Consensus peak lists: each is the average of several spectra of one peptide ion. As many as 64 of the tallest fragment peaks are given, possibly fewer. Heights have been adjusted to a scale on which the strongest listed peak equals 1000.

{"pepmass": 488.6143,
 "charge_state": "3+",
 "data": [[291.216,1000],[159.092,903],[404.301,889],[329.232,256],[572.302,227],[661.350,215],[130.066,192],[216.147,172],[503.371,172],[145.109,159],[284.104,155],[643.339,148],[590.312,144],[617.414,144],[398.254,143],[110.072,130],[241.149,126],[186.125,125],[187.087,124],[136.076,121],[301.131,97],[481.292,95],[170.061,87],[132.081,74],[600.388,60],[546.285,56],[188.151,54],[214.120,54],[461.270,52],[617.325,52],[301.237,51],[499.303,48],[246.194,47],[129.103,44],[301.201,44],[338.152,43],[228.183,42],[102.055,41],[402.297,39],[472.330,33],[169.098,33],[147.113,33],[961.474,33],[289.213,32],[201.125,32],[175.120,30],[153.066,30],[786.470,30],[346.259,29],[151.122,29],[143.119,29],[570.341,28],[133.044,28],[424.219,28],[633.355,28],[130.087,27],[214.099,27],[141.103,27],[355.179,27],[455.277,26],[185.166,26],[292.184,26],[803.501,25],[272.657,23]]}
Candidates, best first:
1. [+144.1021]-AIC[+57.0215]TAWNVLK[+144.1021] - secure
Modifications: an iTRAQ 4-plex tag on the N-terminus, carbamidomethylation on C3 and an iTRAQ 4-plex tag on K10; Chemical formula: C61[13C]6H110N16[15N]2O16S; Monoisotopic mass: 1462.8210 Da; Share of listed intensity explained: 69%; Residues whose order the peaks leave open: C3-T4
Peaks accounted for: 291.216 is y1, 159.092 is W immonium, 404.301 is y2, 329.232 is b2, 572.302 is b4-18, 661.350 is b5, 216.147 is b1, 503.371 is y3, 145.109 is tag ion, 643.339 is b5-18, 590.312 is b4, 617.414 is y4, 186.125 is NV-28 internal, 301.131 is WN internal, 600.388 is y4-17, 188.151 is a1, 214.120 is NV internal, 461.270 is a3, 301.237 is a2, 961.474 is b7, 786.470 is y5-17, 133.044 is C(cam) immonium, 633.355 is a5, 803.501 is y5

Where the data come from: Sample organism: Plasmodium falciparum. The experiment used HCD for fragmentation.